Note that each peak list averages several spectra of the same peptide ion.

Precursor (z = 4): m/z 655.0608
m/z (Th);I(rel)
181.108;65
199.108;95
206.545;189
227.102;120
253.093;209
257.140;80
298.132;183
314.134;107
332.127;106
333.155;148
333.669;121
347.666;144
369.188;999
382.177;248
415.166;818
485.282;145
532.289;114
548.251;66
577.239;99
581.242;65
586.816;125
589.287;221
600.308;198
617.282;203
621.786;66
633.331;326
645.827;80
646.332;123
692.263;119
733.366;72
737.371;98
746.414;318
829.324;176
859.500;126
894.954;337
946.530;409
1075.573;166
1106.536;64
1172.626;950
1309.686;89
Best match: HDADRVC[Dioxidation]GFQFHPESILTTQGAR, confident
Elemental formula: C111H169N35O37S
Calculated mass: 2616.2139 Da
Share of listed intensity explained: 59%
Cleavages seen: 12 of 22
Taxon: Escherichia coli
Order taken from the database: H1-D2, A3-R5, G8-Q10, T18-R23
Peaks accounted for: 199.108 -> internal-PE-CO | 227.102 -> internal-PE | 253.093 -> b2 | 298.132 -> b5++ | 314.134 -> internal-PES | 333.155 -> internal-GFQ | 347.666 -> b6++ | 415.166 -> b7++ | 581.242 -> b10++ | 586.816 -> y11++ | 633.331 -> y6 | 746.414 -> y7 | 829.324 -> b7 | 859.500 -> y8 | 894.954 -> y16++ | 946.530 -> y9 | 1075.573 -> y10 | 1172.626 -> y11 | 1309.686 -> y12

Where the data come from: The sample originates from Escherichia coli. Peptide fragmentation: HCD.